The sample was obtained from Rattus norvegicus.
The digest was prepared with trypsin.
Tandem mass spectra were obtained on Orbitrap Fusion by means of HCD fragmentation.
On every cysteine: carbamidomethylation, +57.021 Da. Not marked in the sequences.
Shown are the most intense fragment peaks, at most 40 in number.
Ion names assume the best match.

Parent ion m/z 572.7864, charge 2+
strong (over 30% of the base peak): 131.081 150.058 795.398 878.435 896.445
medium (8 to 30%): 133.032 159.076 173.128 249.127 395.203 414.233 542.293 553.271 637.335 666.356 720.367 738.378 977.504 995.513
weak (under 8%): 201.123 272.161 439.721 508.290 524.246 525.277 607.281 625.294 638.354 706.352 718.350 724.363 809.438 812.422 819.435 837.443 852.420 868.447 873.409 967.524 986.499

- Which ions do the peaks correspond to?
  150.058 y1 +M
249.127 y2 +V
873.409 y8
986.499 y9 +L
159.076 b2 +SA
272.161 b3 +L
553.271 b6 +SGH
666.356 b7 +L
795.398 b8 +E
896.445 b9 +T
995.513 b10 +V
878.435 b9-H2O
439.721 b9-H2O++
977.504 b10-H2O
131.081 a2
525.277 a6
868.447 a9
967.524 a10
173.128 internal LS-CO
201.123 internal LS
395.203 internal LSGH

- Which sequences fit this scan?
  SALSGHLETVM [very high]

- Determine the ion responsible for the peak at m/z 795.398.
  For m/z 795.398, the assignment is b8: the first 8 residues (SALSGHLE), charge 1+.